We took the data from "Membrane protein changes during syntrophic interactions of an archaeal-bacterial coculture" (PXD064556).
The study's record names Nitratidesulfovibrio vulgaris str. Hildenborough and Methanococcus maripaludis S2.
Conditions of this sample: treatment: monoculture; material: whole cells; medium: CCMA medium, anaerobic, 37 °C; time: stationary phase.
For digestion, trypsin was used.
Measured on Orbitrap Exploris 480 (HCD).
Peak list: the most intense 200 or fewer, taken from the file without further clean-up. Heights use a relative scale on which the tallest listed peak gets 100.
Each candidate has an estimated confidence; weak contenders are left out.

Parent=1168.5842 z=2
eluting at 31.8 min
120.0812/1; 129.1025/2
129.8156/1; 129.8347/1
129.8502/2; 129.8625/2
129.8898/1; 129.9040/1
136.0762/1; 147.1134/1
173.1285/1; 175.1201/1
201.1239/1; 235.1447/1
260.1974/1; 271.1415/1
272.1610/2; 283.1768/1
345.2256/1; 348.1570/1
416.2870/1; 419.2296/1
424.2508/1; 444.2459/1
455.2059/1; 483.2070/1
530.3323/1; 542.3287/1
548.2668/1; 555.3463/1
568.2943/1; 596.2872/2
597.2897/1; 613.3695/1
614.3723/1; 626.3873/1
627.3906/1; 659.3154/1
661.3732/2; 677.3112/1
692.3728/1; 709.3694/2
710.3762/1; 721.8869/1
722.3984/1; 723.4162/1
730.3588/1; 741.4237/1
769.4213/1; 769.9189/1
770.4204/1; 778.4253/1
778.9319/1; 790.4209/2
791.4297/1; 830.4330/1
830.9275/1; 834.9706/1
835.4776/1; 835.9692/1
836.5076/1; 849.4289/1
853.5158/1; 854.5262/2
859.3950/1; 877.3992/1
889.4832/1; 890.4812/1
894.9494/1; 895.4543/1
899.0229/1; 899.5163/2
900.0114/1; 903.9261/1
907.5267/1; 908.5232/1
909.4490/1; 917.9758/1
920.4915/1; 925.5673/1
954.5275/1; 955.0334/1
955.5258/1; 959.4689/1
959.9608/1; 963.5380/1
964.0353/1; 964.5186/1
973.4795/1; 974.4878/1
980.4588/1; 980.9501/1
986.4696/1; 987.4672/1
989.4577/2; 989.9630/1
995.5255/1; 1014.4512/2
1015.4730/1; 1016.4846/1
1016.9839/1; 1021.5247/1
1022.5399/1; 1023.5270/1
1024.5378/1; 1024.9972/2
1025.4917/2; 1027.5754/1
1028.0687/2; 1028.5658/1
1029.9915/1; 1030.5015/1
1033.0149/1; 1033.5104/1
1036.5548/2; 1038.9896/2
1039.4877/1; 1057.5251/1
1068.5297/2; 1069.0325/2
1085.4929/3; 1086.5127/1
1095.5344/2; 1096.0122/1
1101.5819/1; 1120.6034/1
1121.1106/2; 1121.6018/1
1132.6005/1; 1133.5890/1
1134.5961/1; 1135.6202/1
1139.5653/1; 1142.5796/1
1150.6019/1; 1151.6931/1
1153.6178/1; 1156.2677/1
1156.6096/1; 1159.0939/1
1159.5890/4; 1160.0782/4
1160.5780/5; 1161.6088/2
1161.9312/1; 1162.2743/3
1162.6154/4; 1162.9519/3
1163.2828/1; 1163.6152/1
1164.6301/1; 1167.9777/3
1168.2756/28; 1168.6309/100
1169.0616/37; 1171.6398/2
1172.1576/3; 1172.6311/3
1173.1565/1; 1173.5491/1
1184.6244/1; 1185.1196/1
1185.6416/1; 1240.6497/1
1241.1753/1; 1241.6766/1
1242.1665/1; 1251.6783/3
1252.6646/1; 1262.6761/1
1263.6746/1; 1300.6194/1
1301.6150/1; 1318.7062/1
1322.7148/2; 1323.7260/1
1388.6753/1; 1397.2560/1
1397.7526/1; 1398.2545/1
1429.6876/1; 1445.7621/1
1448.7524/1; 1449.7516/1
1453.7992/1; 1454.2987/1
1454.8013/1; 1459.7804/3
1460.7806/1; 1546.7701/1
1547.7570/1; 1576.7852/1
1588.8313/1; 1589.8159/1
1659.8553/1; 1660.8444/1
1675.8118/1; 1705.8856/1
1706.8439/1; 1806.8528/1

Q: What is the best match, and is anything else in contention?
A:
  SIAFEEAEHASKFVEMNGVIK (near certain, 99%)

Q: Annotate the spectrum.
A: 1159.5890 [precursor-H2O++] | 1085.4929 [b10] | 1251.6783 [y11] | 1459.7804 [y13] | 1322.7148 [y12] | 1068.5297 [y19++] | 1038.9896 [b19++] | 272.1610 [b3] | 790.4209 [y7] | 1014.4512 [b9] | 1036.5548 [y9] | 661.3732 [y6] | 129.1025 [y1-H2O] | 1069.0325 [y19++ 13C] | 989.4577 [b18++] | 1095.5344 [b20++] | 1033.0149 [y18++] | 260.1974 [y2] | 416.2870 [y4] | 1300.6194 [b12] | 894.9494 [y16++] | 201.1239 [b2] | 1546.7701 [b14] | 530.3323 [y5] | 959.4689 [y17++] | 1460.7806 [y13 13C] | 889.4832 [y8] | 173.1285 [a2] | 1588.8313 [y14] | 989.9630 [b18++ 13C] | 1675.8118 [b15] | 1039.4877 [b19++ 13C] | 1033.5104 [y18++ 13C] | 147.1134 [y1] | 791.4297 [y7 13C] | 1030.5015 [b19-H2O++ 13C] | 895.4543 [y16++ 13C] | 877.3992 [b8] | 1659.8553 [y15] | 830.4330 [y15++] | 721.8869 [y13-NH3++] | 1323.7260 [y12 13C] | 677.3112 [b6] | 419.2296 [b4] | 1429.6876 [b13-H2O] | 859.3950 [b8-H2O] | 1029.9915 [b19-H2O++] | 548.2668 [b5] | 1301.6150 [b12 13C] | 271.1415 [internal NGV] | 830.9275 [y15++ 13C] | 903.9261 [b16++] | 348.1570 [internal AFE] | 980.4588 [b18-H2O++] | 1806.8528 [b16] | 120.0812 [imm F] | 890.4812 [y8 13C]

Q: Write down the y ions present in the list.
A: y1, y2, y4, y5, y6, y7, y8, y9, y11, y12, y13, y14, y15, y16, y17, y18 and y19.